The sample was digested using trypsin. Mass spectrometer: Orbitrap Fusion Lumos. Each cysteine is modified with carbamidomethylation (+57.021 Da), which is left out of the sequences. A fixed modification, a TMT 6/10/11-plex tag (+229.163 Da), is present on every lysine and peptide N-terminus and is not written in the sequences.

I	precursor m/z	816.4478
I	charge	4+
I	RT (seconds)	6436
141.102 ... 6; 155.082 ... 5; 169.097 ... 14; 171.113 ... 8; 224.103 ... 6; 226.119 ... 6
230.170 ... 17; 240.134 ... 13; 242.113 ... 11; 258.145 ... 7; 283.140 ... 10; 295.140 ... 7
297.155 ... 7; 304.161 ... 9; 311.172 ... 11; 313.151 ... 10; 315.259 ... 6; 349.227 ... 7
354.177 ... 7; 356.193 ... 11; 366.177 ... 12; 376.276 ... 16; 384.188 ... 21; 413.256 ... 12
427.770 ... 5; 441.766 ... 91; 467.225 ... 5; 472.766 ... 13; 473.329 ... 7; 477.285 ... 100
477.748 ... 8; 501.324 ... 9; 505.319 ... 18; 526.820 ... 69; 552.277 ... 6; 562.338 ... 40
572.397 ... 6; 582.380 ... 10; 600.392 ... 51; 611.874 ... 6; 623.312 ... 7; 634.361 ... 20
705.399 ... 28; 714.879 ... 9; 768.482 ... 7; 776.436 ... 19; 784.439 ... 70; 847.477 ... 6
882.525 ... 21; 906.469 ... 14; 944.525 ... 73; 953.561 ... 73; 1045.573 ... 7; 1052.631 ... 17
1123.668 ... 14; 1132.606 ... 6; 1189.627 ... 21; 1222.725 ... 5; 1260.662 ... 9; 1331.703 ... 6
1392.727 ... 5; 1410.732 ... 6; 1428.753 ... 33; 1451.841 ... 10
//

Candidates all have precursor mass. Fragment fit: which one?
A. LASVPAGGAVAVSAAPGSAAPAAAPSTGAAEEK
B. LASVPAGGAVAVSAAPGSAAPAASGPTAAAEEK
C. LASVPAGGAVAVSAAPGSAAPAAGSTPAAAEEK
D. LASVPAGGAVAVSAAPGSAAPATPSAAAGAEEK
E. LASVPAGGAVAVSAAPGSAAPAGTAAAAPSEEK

Candidate C, LASVPAGGAVAVSAAPGSAAPAAGSTPAAAEEK.

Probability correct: 99%
Marked peaks:
953.561  b9
944.525  y7
600.392  b4
1428.753  y13
705.399  y4
882.525  b8
1189.627  y10
384.188  internal-PGSAA
634.361  y3
776.436  y5
505.319  y2
230.170  intact tag
1052.631  b10
376.276  y1
169.097  internal-PA
1123.668  b11
906.469  y18^2
240.134  internal-AAP
472.766  y7^2
311.172  internal-AAPA
242.113  internal-PGS
582.380  b4-H2O
313.151  internal-APGS
283.140  internal-PAGG
1451.841  b15
1260.662  y11
501.324  b3
714.879  y13^2
171.113  internal-AV
768.482  b6
473.329  a3
297.155  internal-AAPG
258.145  internal-ASV
1045.573  y8
354.177  internal-PAGGA
226.119  internal-PAG
224.103  internal-PGS-H2O
572.397  a4
315.259  a1
1331.703  y12
141.102  internal-PA-CO
1410.732  y13-H2O
847.477  y6
1132.606  y9
1222.725  b12
155.082  internal-PG